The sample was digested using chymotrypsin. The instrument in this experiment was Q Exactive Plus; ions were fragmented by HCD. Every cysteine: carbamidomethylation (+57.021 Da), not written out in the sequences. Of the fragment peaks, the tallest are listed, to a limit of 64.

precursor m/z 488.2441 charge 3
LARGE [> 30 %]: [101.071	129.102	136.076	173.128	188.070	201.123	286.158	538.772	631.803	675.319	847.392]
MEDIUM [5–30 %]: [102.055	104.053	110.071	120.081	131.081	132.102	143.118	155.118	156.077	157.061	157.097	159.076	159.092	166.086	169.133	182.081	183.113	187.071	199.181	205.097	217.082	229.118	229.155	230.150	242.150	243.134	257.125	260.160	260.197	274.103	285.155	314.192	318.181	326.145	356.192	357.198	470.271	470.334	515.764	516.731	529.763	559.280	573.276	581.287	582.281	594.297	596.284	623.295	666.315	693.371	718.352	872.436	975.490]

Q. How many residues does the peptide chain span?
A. A total of 12 residues.

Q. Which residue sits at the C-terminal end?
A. W (tryptophan).

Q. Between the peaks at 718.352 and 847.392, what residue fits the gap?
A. The interval measures 129.040 and matches glutamate (E), residue mass 129.043.

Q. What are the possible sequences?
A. LSADTKEERDLW (almost certain, 99%)

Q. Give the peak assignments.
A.
  102.055 Imm-E
  131.081 int SA-CO
  159.076 int SA
  159.092 Imm-W
  173.128 a2
  183.113 b2-H2O
  187.071 int AD
  201.123 b2
  205.097 y1
  217.082 int DT
  229.118 int DL
  230.150 int TK
  274.103 int SAD
  318.181 y2
  515.764 b9²⁺
  529.763 y8-H2O²⁺
  538.772 y8²⁺
  573.276 b10²⁺
  596.284 y9²⁺
  623.295 y10-NH3²⁺
  631.803 y10²⁺
  666.315 y11-H2O²⁺
  675.319 y11²⁺
  718.352 y5
  847.392 y6
  975.490 y7

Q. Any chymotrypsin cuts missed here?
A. Uncut after L1 and L11; total 2.